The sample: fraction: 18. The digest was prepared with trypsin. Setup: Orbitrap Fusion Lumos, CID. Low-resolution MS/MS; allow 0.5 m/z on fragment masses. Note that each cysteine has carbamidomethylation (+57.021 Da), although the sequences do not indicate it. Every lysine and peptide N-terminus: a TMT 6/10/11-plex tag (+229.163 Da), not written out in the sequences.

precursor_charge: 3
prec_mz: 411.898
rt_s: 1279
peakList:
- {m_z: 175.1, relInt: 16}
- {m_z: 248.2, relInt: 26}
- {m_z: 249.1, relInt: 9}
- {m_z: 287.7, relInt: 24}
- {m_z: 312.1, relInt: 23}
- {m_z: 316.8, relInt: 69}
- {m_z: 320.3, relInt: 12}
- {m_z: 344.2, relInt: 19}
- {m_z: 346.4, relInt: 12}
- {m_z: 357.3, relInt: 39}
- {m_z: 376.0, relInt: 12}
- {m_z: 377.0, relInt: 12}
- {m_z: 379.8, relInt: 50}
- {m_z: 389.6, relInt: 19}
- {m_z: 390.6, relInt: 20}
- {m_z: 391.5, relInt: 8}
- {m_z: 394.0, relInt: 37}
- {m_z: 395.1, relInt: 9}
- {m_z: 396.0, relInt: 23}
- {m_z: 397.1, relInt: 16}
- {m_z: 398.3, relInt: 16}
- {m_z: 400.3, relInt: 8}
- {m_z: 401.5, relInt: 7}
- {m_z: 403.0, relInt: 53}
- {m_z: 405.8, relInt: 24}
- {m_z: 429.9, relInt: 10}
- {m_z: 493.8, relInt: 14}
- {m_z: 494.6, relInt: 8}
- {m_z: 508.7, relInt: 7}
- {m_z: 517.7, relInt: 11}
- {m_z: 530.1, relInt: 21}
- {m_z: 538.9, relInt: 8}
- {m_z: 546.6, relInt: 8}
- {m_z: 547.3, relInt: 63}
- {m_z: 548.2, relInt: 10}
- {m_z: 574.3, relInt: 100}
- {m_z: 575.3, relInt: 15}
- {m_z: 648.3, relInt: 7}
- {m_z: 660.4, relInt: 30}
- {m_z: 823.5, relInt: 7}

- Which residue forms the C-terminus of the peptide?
  The residue is arginine (R).

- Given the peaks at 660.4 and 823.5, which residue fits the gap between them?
  The two peaks differ by 163.1; this matches tyrosine (Y), residue mass 163.1.

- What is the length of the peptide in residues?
  8 amino acid residues.

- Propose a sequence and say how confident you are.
  TSEIYVHR (prob. 99%)

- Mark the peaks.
  175.1 (y1 +R); 312.1 (y2 +H); 574.3 (y4 +YV); 287.7 (y4^2); 344.2 (y5^2 +I); 547.3 (b3 +TSE); 660.4 (b4 +I); 823.5 (b5 +Y); 548.2 (b3 M+1); 575.3 (y4 M+1)

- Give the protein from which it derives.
  ATP-dependent RNA helicase DDX24 (DDX24, Q9GZR7), residues 667 to 674.

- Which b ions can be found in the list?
  b3, b4 and b5.

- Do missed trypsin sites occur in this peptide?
  Missed sites: 0.